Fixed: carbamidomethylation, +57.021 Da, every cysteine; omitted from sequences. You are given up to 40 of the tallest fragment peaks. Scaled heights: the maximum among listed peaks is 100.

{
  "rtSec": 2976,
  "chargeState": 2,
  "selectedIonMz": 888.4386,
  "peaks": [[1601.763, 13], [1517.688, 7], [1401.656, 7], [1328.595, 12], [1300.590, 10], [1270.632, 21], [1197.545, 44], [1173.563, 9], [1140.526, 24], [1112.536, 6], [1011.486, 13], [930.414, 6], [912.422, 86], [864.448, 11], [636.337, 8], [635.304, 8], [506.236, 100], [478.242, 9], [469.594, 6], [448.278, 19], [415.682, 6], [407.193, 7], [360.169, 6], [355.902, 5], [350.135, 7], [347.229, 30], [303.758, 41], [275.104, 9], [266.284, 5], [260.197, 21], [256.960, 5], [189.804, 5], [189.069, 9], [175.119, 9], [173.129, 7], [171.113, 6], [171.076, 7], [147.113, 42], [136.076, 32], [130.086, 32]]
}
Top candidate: SLLRFSCEM(ox)GYQLR
ID confidence: 0.70
Other contenders: another sequence or form (0.30)
Observed mass: 1774.863 Da
Fragment annotation: imm Y (136.076) | a2 (173.129) | y1 (175.119) | y5 (636.337) | b7 (864.448) | y7 (912.422) | a9 (1112.536) | b9 (1140.526) | b10 (1197.545) | b13 (1601.763)

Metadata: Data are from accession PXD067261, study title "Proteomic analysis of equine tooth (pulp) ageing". Sample species: Equus caballus. The sample: material: dental pulp of cheek tooth; extract: guanidine hydrochloride extract. Digestion of the proteins employed trypsin. Mass spectrometer used: Q Exactive HF.